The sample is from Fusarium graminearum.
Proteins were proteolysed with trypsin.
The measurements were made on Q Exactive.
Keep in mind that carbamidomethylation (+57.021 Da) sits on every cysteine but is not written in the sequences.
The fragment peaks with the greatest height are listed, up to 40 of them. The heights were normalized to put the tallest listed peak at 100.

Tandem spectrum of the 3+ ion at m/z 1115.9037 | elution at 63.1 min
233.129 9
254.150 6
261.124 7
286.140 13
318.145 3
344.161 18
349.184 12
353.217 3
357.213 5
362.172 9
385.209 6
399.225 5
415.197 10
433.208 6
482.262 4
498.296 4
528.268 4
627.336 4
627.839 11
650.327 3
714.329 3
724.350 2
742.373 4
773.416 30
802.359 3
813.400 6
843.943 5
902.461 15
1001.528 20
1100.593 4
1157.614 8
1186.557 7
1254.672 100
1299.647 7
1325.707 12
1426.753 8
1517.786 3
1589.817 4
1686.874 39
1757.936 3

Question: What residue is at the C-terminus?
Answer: Arginine, symbol R.

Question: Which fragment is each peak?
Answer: 233.129: int(PY-CO), 254.150: int(PGV), 261.124: int(PY), 286.140: b3, 344.161: int(PYT-H2O), 349.184: y3, 353.217: int(PGVV), 357.213: a4, 362.172: int(PYT), 385.209: b4, 399.225: int(DAVL), 433.208: int(APYT), 482.262: int(PGVVE), 498.296: b5, 627.336: b6, 627.839: y12++, 724.350: b7-H2O, 773.416: y7, 813.400: b8, 843.943: y16++, 902.461: y8, 1001.528: y9, 1100.593: y10, 1157.614: y11, 1186.557: b12, 1254.672: y12, 1299.647: b13, 1325.707: y13, 1426.753: y14, 1589.817: y15, 1686.874: y16

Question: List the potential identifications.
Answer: VDAVLEDASTGQLFAAAPYTAPGVVEPVLDSSR
P(correct): 99%
Alternatives: none close

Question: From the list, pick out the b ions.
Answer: b3, b4, b5, b6, b8, b12 and b13.

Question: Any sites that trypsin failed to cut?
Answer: It has none.

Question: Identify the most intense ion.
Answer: The peak at m/z 1254.672 belongs to y12, i.e. the last 12 residues (PGVVEPVLDSSR), charge 1+.